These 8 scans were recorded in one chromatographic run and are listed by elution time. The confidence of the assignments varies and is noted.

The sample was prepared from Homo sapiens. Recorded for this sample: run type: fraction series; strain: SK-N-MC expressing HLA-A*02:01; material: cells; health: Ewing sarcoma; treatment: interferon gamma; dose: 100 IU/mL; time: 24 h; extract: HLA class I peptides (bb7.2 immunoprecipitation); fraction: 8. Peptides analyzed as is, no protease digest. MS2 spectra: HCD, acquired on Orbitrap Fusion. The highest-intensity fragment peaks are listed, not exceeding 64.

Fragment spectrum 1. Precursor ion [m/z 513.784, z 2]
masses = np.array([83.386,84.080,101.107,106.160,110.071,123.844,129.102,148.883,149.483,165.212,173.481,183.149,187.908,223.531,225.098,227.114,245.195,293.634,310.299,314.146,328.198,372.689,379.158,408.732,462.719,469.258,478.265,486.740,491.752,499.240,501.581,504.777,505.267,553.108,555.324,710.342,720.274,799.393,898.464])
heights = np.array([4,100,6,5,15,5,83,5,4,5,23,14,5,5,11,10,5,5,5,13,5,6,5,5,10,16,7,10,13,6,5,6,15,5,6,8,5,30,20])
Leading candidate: KVDEKISHA (98%)
Assigned peaks:
- 84.080: immonium K-NH3
- 799.393: y7
- 898.464: y8
- 469.258: b8++
- 110.071: immonium H
- 505.267: parent-NH3++
- 314.146: y3
- 227.114: y2
- 504.777: parent-H2O++
- 101.107: a1
- 555.324: y5

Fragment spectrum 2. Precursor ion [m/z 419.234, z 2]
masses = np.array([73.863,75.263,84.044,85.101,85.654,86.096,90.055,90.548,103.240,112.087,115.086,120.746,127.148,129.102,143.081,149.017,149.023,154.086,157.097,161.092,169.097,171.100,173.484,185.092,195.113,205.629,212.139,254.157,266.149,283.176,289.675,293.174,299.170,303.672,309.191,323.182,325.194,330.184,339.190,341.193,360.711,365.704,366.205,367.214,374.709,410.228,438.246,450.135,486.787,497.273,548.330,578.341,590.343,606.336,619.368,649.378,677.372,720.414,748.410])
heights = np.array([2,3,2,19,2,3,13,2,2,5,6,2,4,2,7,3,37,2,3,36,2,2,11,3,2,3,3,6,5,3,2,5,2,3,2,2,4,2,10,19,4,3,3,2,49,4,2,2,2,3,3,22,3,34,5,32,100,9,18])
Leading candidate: SPRPPAAAA (95%)
Assigned peaks:
- 677.372: b7
- 374.709: b8++
- 161.092: y2
- 606.336: b6
- 649.378: a7
- 578.341: a6
- 341.193: b3
- 748.410: b8
- 90.055: y1
- 339.190: b7++
- 720.414: a8
- 143.081: y2-H2O
- 112.087: immonium R-NH3
- 266.149: internal PPA
- 410.228: parent-H2O++
- 157.097: a2
- 185.092: b2
- 590.343: internal PRPPAA
- 497.273: y6
- 365.704: b8-H2O++
- 303.672: b6++
- 438.246: b4
- 323.182: b3-H2O
- 330.184: b7-H2O++
- 195.113: internal PP
- 169.097: internal PA

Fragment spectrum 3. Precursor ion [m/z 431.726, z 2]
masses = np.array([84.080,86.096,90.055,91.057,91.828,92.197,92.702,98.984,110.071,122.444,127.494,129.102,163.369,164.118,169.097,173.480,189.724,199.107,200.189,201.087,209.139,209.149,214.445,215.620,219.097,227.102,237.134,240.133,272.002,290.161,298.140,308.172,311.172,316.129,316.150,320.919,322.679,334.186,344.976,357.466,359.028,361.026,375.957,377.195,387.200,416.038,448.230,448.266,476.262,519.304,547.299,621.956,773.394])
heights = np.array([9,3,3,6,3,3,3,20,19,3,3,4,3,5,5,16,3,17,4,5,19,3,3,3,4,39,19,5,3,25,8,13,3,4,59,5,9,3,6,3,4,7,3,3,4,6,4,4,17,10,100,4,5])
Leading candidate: HVAPAAPEA (95%)
Assigned peaks:
- 547.299: b6
- 316.150: y3
- 227.102: internal PE
- 290.161: b3-H2O
- 110.071: immonium H
- 237.134: b2
- 209.139: a2
- 199.107: internal PE-CO
- 476.262: b5
- 308.172: b3
- 519.304: a6
- 322.679: b7++
- 298.140: y3-H2O
- 201.087: y2-H2O
- 240.133: internal APA
- 773.394: b8
- 169.097: internal AP
- 387.200: b8++
- 448.266: a5
- 219.097: y2
- 90.055: y1
- 311.172: internal APAA

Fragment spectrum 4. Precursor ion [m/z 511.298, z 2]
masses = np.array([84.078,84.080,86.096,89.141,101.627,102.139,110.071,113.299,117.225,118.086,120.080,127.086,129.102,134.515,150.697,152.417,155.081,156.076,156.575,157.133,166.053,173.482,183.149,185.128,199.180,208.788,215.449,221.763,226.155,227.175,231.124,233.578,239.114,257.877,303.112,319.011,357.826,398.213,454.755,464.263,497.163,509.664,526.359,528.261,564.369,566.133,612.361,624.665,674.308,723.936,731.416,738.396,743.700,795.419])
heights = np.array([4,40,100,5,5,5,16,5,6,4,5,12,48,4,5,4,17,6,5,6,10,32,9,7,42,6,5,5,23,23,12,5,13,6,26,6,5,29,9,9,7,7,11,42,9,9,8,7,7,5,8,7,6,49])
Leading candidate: ILGPLPKHM(ox) (95%)
Assigned peaks:
- 86.096: immonium L/I
- 795.419: y7
- 199.180: a2
- 528.261: y4
- 84.080: immonium K-NH3
- 398.213: y7++
- 303.112: y2
- 227.175: b2
- 226.155: internal PK
- 155.081: internal GP
- 110.071: immonium H
- 239.114: y2-CH4SO
- 127.086: internal GP-CO
- 166.053: y1
- 464.263: y4-CH4SO
- 454.755: y8++
- 731.416: y7-CH4SO
- 738.396: y6

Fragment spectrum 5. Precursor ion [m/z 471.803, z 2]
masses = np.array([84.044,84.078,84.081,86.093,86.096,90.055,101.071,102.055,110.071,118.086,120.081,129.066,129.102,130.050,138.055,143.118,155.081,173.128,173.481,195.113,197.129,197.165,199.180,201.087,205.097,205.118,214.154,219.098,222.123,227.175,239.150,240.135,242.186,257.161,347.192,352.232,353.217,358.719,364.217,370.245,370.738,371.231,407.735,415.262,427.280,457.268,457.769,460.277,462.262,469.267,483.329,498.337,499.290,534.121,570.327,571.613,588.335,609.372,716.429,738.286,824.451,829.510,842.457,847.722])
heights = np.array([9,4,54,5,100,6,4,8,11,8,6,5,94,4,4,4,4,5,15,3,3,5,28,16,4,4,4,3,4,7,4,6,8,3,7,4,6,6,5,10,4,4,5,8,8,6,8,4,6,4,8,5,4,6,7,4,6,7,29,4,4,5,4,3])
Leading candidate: LLKQLKEA (99%)
Assigned peaks:
- 86.096: immonium L/I
- 84.081: immonium K-NH3
- 716.429: y6
- 199.180: a2
- 201.087: y2-H2O
- 370.245: internal LKQ
- 84.044: immonium E-H2O
- 427.280: b7++
- 102.055: immonium E
- 415.262: y7++
- 483.329: b4
- 570.327: y5-H2O
- 347.192: y3
- 227.175: b2
- 588.335: y5
- 90.055: y1
- 353.217: internal LKE-H2O
- 358.719: y6++
- 829.510: y7
- 498.337: internal KQLK
- 460.277: y4
- 499.290: internal QLKE
- 101.071: immonium Q
- 371.231: internal LKE
- 219.098: y2

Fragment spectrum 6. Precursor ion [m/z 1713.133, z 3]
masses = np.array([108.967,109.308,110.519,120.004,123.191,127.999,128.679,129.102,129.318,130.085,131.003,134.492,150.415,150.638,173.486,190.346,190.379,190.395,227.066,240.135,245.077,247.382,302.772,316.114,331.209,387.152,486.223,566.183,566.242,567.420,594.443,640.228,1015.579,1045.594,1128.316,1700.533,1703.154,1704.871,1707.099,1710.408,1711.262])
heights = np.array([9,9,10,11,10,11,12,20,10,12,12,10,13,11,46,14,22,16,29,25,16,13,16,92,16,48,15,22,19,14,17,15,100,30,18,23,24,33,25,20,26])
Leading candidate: unidentified

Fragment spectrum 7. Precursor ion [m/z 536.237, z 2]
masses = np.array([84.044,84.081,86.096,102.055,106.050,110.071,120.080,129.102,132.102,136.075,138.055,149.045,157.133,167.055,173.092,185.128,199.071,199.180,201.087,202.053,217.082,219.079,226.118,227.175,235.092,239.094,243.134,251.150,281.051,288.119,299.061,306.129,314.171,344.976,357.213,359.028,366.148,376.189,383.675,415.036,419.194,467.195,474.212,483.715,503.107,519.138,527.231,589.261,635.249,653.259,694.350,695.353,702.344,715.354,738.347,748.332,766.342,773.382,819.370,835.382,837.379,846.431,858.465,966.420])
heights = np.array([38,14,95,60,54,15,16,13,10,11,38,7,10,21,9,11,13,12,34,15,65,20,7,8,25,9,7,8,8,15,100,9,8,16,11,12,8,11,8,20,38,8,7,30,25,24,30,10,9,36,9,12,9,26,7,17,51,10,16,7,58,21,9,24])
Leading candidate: AM(ox)FTGELAES (99%)
Assigned peaks:
- 86.096: immonium L/I
- 217.082: y2-H2O
- 102.055: immonium E
- 837.379: b8
- 106.050: y1
- 766.342: b7
- 84.044: immonium E-H2O
- 653.259: b6
- 201.087: internal AE
- 527.231: parent-H2O++
- 235.092: y2
- 966.420: b9
- 219.079: b2
- 748.332: b7-H2O
- 819.370: b8-H2O
- 120.080: immonium F
- 288.119: y3-H2O
- 185.128: internal LA
- 589.261: b6-CH4SO
- 773.382: b8-CH4SO
- 157.133: internal LA-CO
- 635.249: b6-H2O
- 306.129: y3
- 702.344: b7-CH4SO
- 173.092: internal AE-CO
- 467.195: b4
- 366.148: b3
- 314.171: internal ELA
- 243.134: internal EL
- 738.347: a7
- 835.382: y8-H2O

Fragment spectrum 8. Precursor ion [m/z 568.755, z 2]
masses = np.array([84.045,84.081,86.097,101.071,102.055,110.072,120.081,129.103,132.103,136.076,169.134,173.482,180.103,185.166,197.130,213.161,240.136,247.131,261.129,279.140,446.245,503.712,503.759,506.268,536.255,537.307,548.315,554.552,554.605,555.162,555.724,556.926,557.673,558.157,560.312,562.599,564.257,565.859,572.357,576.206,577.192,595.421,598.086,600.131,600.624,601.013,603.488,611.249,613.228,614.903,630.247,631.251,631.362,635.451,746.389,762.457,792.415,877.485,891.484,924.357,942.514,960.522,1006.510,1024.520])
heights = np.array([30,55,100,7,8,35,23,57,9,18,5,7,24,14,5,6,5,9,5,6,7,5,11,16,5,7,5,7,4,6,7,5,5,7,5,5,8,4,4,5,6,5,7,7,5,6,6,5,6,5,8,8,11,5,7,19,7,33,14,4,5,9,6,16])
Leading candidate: no reliable match